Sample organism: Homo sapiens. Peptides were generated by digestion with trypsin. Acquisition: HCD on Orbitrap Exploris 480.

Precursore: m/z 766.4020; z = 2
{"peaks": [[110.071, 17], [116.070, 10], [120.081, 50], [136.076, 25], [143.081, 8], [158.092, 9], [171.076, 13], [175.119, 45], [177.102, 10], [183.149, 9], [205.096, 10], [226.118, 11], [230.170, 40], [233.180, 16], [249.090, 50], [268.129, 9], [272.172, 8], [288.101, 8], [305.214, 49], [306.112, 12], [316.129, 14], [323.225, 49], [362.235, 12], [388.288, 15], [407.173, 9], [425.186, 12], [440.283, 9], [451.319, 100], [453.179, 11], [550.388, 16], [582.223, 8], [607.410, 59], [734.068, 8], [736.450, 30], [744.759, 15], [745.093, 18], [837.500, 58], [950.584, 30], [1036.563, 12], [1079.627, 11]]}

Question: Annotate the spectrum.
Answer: 451.319 y_1 +K(tmtpro), 550.388 y_2 +V, 607.410 y_3 +G, 736.450 y_4 +E, 837.500 y_5 +T, 950.584 y_6 +L, 1079.627 y_7 +E, 249.090 b_2 +M(ox)T, 306.112 b_3 +G, 453.179 b_4 +F, 582.223 b_5 +E, 288.101 b_3-H2O, 425.186 a_4, 177.102 int GF-CO, 205.096 int GF, 120.081 immonium F, 305.214 tag ion

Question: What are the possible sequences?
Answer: M(ox)TGFELTEGVK(tmtpro)
Confidence in the match: secure